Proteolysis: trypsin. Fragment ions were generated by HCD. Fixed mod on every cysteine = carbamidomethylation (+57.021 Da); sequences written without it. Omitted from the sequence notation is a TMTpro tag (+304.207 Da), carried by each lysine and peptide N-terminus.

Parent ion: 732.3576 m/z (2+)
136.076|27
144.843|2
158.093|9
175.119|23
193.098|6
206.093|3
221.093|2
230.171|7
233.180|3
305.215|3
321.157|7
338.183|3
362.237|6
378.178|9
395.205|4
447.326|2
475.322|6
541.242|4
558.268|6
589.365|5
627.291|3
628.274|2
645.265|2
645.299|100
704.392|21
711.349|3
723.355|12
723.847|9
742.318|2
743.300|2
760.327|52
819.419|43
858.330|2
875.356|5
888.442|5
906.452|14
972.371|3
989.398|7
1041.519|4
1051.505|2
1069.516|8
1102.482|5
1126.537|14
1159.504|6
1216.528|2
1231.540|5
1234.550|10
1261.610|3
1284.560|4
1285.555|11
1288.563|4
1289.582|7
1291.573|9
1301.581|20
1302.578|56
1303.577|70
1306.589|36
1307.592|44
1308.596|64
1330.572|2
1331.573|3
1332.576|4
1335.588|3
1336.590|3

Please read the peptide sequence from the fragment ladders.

Precursor record: m/z 732.3576 | charge 2+ | neutral mass 1462.701 Da.

y series, reading in from the C-terminus, initial value water plus a proton (19.018):
y1 175.119: +156.101 = R
y2 338.183: +163.064 = Y
y3 395.205: +57.022 = G
y4 558.268: +163.063 = Y
y5 645.299: +87.031 = S
y6 760.327: +115.028 = D
y7 875.356: +115.029 = D
y8 989.398: +114.042 = N
y9 1102.482: +113.084 = L/I
From: last y ion; to: whole peptide (MH+); difference: 361.23 = G with the terminal +304.21

The b ions, taken from the N-terminus, build up from a proton (1.007):
b1 362.237: +361.230 = G with the terminal +304.21
b2 475.322: +113.085 = L/I
b3 589.365: +114.043 = N
b4 704.392: +115.027 = D
b5 819.419: +115.027 = D
b6 906.452: +87.033 = S
b7 1069.516: +163.064 = Y
b8 1126.537: +57.021 = G
The gap from the last b ion to the whole peptide (MH+, less water) is 319.16, which corresponds to perhaps R + Y (order unknown)

Sequence matched: GLNDDSYGYR (theoretical mass 1462.701 Da). The mass differences alone cannot distinguish L from I.

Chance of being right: 0.99
Ion assignments:
175.119: y1+ +R
338.183: y2+ +Y
395.205: y3+ +G
558.268: y4+ +Y
645.299: y5+ +S
760.327: y6+ +D
875.356: y7+ +D
989.398: y8+ +N
1102.482: y9+ +L
362.237: b1+ +G
475.322: b2+ +L
589.365: b3+ +N
704.392: b4+ +D
819.419: b5+ +D
906.452: b6+ +S
1069.516: b7+ +Y
1126.537: b8+ +G
158.093: y1-NH3+
321.157: y2-NH3+
378.178: y3-NH3+
541.242: y4-NH3+
627.291: y5-H2O+
628.274: y5-NH3+
742.318: y6-H2O+
743.300: y6-NH3+
858.330: y7-NH3+
972.371: y8-NH3+
888.442: b6-H2O+
1051.505: b7-H2O+
447.326: a2+
1041.519: a7+
723.355: p-H2O++
723.847: p-NH3++
193.098: internal YG-CO
221.093: internal YG
136.076: immonium Y
305.215: tag ion